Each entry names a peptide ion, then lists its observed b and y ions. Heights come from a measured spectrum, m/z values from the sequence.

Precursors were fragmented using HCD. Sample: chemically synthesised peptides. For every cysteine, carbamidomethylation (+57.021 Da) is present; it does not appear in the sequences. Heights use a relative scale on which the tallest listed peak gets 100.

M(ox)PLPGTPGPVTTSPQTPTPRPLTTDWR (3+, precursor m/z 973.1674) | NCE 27
175.119	4	y1+
245.095	43	b2+
358.180	74	b3+
361.198	87	y2+
455.232	2	b4+
512.254	2	b5+
577.273	1	y4+
613.301	14	b6+
670.359	1	y11++
720.883	1	y12++
833.439	5	y14++
876.955	3	y15++
888.457	1	y7+
927.479	7	y16++
963.497	1	b10+
978.003	8	y17++
1027.537	1	y18++
1076.063	7	y19++
1104.574	6	y20++
1153.100	72	y21++
1203.624	6	y22++
1232.135	5	y23++
1279.152	5	b25++
1280.661	100	y24++
1337.203	5	y25++
1385.730	1	y26++

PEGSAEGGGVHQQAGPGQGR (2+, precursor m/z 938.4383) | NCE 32
175.119	14	y1+
227.103	18	b2+
232.140	31	y2+
284.124	27	b3+
360.199	16	y3+
371.156	19	b4+
442.193	19	b5+
514.273	63	y5+
571.295	95	y6+
642.332	78	y7+
653.324	19	y14++
753.364	24	y16++
770.390	65	y8+
825.391	98	y18++
841.369	27	b10+
889.912	32	y19++
898.449	89	y9+
978.428	54	b11+
1035.508	100	y10+
1106.486	40	b12+
1134.576	21	y11+
1191.598	26	y12+
1234.545	17	b13+
1434.683	40	y15+

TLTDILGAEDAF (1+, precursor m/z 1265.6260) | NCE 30
166.086	4	y1+
215.139	49	b2+
237.123	3	y2+
316.187	13	b3+
431.214	100	b4+
481.193	3	y4+
544.298	64	b5+
609.251	3	y6+
657.382	16	b6+
714.403	10	b7+
722.336	15	y7+
785.440	14	b8+
914.483	4	b9+
1029.510	5	b10+
1100.547	2	b11+

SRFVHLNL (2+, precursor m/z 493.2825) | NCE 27
132.102	2	y1+
244.140	2	b2+
246.145	22	y2+
314.172	53	b5++
359.229	6	y3+
370.714	33	b6++
371.716	2	y6++
391.209	1	b3+
427.735	100	b7++
490.277	18	b4+
496.288	7	y4+
595.356	1	y5+
627.336	62	b5+
740.420	30	b6+
742.425	3	y6+
854.463	2	b7+